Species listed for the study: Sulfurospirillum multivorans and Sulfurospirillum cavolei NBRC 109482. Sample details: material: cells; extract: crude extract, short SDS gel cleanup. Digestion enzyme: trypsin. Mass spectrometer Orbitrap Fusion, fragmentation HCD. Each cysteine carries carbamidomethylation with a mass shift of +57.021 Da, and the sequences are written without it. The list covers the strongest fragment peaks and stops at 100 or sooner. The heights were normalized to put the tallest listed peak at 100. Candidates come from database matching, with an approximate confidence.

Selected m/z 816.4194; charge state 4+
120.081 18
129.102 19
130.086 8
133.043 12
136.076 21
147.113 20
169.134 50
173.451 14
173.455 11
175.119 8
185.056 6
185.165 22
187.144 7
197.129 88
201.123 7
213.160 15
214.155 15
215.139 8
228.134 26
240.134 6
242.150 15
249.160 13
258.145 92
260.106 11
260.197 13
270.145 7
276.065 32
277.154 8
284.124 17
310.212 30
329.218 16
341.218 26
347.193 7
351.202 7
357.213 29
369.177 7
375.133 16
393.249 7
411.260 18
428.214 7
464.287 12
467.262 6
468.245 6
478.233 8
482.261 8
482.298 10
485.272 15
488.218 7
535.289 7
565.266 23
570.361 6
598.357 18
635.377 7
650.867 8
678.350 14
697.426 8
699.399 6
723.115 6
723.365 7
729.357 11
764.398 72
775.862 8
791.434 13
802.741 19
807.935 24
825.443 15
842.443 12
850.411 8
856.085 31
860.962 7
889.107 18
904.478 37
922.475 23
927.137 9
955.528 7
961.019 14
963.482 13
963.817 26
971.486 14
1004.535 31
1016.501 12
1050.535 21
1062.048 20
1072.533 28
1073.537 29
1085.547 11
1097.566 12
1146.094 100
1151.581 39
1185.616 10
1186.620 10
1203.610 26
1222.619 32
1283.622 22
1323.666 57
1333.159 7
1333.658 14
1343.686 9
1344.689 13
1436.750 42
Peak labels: y1 +K (147.113); y2 +L (260.197); y5 +EFV (635.377); y12²⁺ (699.399); y14²⁺ +HD (825.443); y15²⁺ +A (860.962); y16²⁺ +S (904.478); y17²⁺ +I (961.019); y18²⁺ +S (1004.535); y19²⁺ +D (1062.048); y20²⁺ +A (1097.566); y21²⁺ +P (1146.094); y21³⁺ (764.398); y22²⁺ +D (1203.610); y22³⁺ (802.741); y23²⁺ +C (1283.622); y23³⁺ (856.085); y24²⁺ +V (1333.159); y24³⁺ (889.107); b3 +SGL (258.145); b4 +V (357.213); b5 +Q (485.272); b6 +L (598.357); b7 +V (697.426); y1-H2O (129.102); y1-NH3 (130.086); b3-H2O (240.134); b5-H2O (467.262); b5-NH3 (468.245); b20-H2O²⁺ (1016.501); a4 (329.218); a6 (570.361); internal DPA (284.124); internal LVQ (341.218); internal VCD (375.133); internal LVCD (488.218); Imm-F (120.081); Imm-C(cam) (133.043); y24²⁺ 13C (1333.658)
Best match: SGLVQLVCDPADSISAHDLAAHVRDEFVLK
Certainty: 0.99
Mods: only the fixed ones
Calculated mass: 3261.6452 Da
Mass error: +1.0 ppm
Share of listed intensity explained: 44%
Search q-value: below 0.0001
Source protein: Aspartate--tRNA(Asp/Asn) ligase (aspS, A0AA86AJZ6)
Residues: 42-71
Species: Sulfurospirillum multivorans
Order not fixed by the main ion series: S1-L3, H17-D18, L19-D25, E26-V28
Probably co-isolated: STVGTITEIYDYLR, 2+, precursor 815.92. Ions: y1 (175.119); y5 (729.357); y6 (842.443); y7 (971.486); y8 (1072.533); y9 (1185.616); y11 (1343.686)